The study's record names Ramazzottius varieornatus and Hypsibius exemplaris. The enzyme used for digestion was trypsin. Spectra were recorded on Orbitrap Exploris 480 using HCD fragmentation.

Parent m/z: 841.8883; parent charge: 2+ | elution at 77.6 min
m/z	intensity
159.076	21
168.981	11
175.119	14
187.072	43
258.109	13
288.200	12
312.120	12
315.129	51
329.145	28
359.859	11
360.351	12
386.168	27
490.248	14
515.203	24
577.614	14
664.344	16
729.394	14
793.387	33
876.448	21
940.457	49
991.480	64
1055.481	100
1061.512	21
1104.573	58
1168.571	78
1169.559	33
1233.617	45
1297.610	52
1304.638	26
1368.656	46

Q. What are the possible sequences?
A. GEQAEIDFEM(ox)ASAIR
Estimated probability: 99%

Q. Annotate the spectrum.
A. {"159.08": "a2", "175.12": "y1", "187.07": "b2", "258.11": "internal EQ", "288.20": "y2", "315.13": "b3", "329.15": "internal EQA", "386.17": "b4", "515.20": "b5", "664.34": "y6", "729.39": "y7-CH4SO", "793.39": "y7", "940.46": "y8", "991.48": "y9-CH4SO", "1055.48": "y9", "1104.57": "y10-CH4SO", "1168.57": "y10", "1233.62": "y11-CH4SO", "1297.61": "y11", "1368.66": "y12"}

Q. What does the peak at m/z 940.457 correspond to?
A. m/z 940.457, ion y8, the last 8 residues (FEMASAIR), charge 1+.